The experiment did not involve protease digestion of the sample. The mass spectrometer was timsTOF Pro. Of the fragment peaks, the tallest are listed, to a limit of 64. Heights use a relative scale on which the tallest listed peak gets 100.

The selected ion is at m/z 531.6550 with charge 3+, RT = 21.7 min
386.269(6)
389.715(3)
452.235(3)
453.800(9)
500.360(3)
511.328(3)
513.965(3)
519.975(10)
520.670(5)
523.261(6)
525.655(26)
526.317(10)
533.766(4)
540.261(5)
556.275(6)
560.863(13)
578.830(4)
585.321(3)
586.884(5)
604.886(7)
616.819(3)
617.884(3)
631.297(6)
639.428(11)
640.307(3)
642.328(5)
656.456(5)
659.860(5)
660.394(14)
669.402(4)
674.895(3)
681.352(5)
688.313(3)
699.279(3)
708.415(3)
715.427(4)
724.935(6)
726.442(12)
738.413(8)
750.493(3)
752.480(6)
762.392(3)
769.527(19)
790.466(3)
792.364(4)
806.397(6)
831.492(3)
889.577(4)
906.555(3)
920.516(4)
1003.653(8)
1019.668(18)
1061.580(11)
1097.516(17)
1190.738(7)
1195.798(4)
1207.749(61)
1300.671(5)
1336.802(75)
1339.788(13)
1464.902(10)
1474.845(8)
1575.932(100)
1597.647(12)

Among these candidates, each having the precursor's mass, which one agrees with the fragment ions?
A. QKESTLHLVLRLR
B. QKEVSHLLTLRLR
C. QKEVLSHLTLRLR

The answer is A. Series b and y, matched ions: 8 for A, 5 for B and 4 for C.

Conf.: 99%
Annotated peaks: 453.800 [y7²⁺] | 525.655 [parent-H2O³⁺] | 556.275 [b5-H2O] | 560.863 [y9²⁺] | 639.428 [y5-NH3] | 656.456 [y5] | 660.394 [y11-NH3²⁺] | 769.527 [y6] | 806.397 [b7-H2O] | 889.577 [y7-NH3] | 1019.668 [y8] | 1190.738 [y10-NH3] | 1207.749 [y10] | 1336.802 [y11] | 1464.902 [y12]